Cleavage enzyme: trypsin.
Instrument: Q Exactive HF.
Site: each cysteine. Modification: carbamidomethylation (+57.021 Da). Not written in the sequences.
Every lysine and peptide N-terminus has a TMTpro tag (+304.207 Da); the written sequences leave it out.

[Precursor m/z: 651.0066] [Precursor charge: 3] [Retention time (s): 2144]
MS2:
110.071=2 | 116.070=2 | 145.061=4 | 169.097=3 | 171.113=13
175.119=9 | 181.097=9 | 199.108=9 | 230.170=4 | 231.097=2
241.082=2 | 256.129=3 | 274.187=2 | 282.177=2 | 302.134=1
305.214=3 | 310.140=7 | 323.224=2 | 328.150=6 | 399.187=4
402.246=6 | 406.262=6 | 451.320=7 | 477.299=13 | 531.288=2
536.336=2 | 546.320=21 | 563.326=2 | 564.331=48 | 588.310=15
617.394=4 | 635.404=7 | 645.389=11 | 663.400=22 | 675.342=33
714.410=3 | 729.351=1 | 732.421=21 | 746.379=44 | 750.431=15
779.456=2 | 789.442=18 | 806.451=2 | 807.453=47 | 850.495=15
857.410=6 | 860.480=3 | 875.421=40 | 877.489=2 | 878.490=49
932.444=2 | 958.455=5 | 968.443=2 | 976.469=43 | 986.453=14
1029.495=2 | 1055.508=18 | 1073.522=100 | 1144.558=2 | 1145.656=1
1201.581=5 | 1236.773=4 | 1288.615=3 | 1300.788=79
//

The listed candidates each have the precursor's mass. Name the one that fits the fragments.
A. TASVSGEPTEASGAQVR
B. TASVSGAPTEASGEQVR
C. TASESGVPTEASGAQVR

Option B: TASVSGAPTEASGEQVR.

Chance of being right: 99%
Annotated peaks: int. SG at 145.061; int. AP at 169.097; int. PT-CO at 171.113; y(1) at 175.119; int. PT-H2O at 181.097; int. PT at 199.108; int. TE at 231.097; y(2) at 274.187; int. TEA at 302.134; cleaved tag at 305.214; int. PTE-H2O at 310.140; int. PTE at 328.150; int. APTE at 399.187; y(3) at 402.246; b(1) at 406.262; b(2) at 477.299; y(4) at 531.288; a(3) at 536.336; b(3)-H2O at 546.320; b(3) at 564.331; y(5) at 588.310; a(4) at 635.404; b(4)-H2O at 645.389; b(4) at 663.400; y(6) at 675.342; y(7)-NH3 at 729.351; b(5)-H2O at 732.421; y(7) at 746.379; b(5) at 750.431; a(6) at 779.456; b(6)-H2O at 789.442; b(6) at 807.453; a(7) at 850.495; y(8)-H2O at 857.410; b(7)-H2O at 860.480; y(8) at 875.421; b(7) at 878.490; y(9)-H2O at 958.455; y(9) at 976.469; y(10)-H2O at 1055.508; y(10) at 1073.522; y(11) at 1144.558; y(12) at 1201.581; y(13) at 1288.615